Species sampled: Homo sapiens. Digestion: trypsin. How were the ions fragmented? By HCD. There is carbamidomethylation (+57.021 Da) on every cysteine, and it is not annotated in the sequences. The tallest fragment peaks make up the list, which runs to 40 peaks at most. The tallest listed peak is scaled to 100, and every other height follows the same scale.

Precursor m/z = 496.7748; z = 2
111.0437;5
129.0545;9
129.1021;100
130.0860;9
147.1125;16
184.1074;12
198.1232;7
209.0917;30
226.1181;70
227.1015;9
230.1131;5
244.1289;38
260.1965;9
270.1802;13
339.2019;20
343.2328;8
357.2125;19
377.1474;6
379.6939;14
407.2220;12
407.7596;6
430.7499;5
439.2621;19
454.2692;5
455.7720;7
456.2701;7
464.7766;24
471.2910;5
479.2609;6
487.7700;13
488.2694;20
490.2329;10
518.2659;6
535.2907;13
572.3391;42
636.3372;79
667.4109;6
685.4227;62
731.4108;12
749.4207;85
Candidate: DKLTQM(ox)LK
Match confidence: almost certain, 99%
Alternatives: n/a
Modified residues: oxidation on M6
Elemental formula: C42H77N11O14S
Calculated monoisotopic mass: 991.5372 Da
Share of listed intensity explained: 81%
Bonds covered: 6 of 7
Protein's organism: Homo sapiens
Order not shown by the fragments: Q5-M6
Annotated peaks: 147.1125 (y(1)); 260.1965 (y(2)); 535.2907 (y(4)); 636.3372 (y(5)); 749.4207 (y(6)); 439.2621 (y(7)++); 244.1289 (b(2)); 357.2125 (b(3)); 129.1021 (y(1)-H2O); 130.0860 (y(1)-NH3); 343.2328 (y(3)-CH4SO); 471.2910 (y(4)-CH4SO); 518.2659 (y(4)-NH3); 572.3391 (y(5)-CH4SO); 685.4227 (y(6)-CH4SO); 731.4108 (y(6)-H2O); 430.7499 (y(7)-NH3++); 226.1181 (b(2)-H2O); 227.1015 (b(2)-NH3); 339.2019 (b(3)-H2O); 464.7766 (prec-CH4SO++); 487.7700 (prec-H2O++); 230.1131 (int. TQ); 377.1474 (int. TQM(ox)); 490.2329 (int. LTQM(ox))